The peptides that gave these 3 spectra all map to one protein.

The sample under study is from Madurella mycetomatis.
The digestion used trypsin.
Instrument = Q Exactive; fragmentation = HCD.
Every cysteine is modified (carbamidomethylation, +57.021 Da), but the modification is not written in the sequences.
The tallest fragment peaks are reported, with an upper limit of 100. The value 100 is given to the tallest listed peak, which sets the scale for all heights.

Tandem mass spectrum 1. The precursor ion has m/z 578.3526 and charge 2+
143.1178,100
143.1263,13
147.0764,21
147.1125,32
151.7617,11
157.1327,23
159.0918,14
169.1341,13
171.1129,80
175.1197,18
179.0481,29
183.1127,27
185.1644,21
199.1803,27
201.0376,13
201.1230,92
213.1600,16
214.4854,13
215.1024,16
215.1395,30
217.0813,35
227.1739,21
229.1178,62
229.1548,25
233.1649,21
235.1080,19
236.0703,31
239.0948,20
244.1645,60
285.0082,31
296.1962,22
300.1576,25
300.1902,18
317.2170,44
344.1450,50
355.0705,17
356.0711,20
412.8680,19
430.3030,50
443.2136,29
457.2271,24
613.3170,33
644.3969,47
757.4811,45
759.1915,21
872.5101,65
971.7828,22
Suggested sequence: VALDIDVLGIK - 99%
Peak assignments: 143.12 a2+, 171.11 b2+, 872.51 y8+, 430.30 y4+, 344.15 internal DID, 644.40 y6+, 757.48 y7+, 317.22 y3+, 147.11 y1+, 443.21 internal DIDV, 300.16 internal ALD, 457.23 internal LDID, 300.19 y3-NH3+

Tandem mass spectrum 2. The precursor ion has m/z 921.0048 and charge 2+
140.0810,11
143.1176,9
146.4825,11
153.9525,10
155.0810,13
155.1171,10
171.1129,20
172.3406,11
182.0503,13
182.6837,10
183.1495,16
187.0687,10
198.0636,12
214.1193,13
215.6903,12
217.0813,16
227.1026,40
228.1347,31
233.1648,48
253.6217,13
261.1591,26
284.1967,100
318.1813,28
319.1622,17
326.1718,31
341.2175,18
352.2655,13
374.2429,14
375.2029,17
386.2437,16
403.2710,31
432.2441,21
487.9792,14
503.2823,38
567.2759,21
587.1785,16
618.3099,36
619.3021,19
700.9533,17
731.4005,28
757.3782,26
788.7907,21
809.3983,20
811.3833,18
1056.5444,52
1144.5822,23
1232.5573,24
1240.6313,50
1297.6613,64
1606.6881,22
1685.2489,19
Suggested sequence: GLIFIGPSPEVIDALGDK - 99%
Peak assignments: 284.20 b3+, 1297.66 y13+, 1056.54 y10+, 1240.63 y12+, 503.28 y5+, 618.31 y6+, 326.17 internal PEV, 318.18 internal FIG, 731.40 y7+, 432.24 y4+, 171.11 b2+, 319.16 y3+, 374.24 internal LIF, 143.12 a2+

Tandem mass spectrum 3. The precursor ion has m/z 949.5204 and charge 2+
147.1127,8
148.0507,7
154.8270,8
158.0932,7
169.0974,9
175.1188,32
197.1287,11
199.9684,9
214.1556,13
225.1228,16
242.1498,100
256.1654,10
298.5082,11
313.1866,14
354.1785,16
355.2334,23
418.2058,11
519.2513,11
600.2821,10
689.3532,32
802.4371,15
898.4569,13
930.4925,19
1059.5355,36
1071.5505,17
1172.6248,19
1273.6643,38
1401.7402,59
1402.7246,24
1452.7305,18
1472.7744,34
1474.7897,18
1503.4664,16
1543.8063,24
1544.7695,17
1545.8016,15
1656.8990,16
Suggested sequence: IQIAAGATLEQLGLTQDR - 99%
Peak assignments: 242.15 b2+, 1401.74 y13+, 1273.66 y11+, 1059.54 y9+, 1472.77 y14+, 175.12 y1+, 689.35 y6+, 1543.81 y15+, 355.23 b3+, 1172.62 y10+, 930.49 y8+, 1656.90 y16+, 225.12 b2-NH3+, 802.44 y7+, 313.19 internal QIA, 214.16 a2+, 519.25 y4+, 418.21 y3+, 256.17 internal IAA, 158.09 y1-NH3+

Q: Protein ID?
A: Pyruvate carboxylase (MMYC01_202948, A0A175WCZ7).

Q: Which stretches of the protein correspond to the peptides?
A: GLIFIGPSPEVIDALGDK (138-155), IQIAAGATLEQLGLTQDR (352-369), VALDIDVLGIK (742-752).

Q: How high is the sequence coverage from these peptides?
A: 47 of 1190 residues covered (4%).